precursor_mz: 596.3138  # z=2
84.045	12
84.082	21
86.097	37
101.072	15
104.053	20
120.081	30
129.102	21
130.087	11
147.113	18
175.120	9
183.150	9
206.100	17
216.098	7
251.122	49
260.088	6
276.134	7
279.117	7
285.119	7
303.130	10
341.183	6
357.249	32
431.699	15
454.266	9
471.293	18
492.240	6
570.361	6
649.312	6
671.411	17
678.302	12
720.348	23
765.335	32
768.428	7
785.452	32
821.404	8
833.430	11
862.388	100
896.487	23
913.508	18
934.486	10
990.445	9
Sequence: MFQNTVNPIK
Estimated confidence: firm, 99%
Mods: none
Elemental formula: C53H86N14O15S
Mass error: +1.1 ppm
Intensity explained: 58%
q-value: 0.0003
Protein: Cytidylyltransferase (FUT82_00120, A0A0B7GWJ9)
Position in protein: 91-100
Observed mass: 1190.613 Da
Explained peaks: 84.05 is imm. Q-NH3, 84.08 is imm. K-NH3, 86.10 is imm. L/I, 101.07 is imm. Q, 104.05 is imm. M, 120.08 is imm. F, 129.10 is y1-H2O, 130.09 is y1-NH3, 147.11 is y1, 216.10 is internal NT, 251.12 is a2, 276.13 is internal FQ, 279.12 is b2, 357.25 is y3, 454.27 is y4-NH3, 471.29 is y4, 570.36 is y5, 671.41 is y6, 768.43 is y7-NH3, 785.45 is y7, 896.49 is y8-NH3, 913.51 is y8

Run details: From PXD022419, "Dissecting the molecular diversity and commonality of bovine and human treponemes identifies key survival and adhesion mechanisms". Sample details: organism: Treponema phagedenis; material: cell pellet. Cleavage enzyme: trypsin. The mass spectrometer used for acquisition was Q Exactive.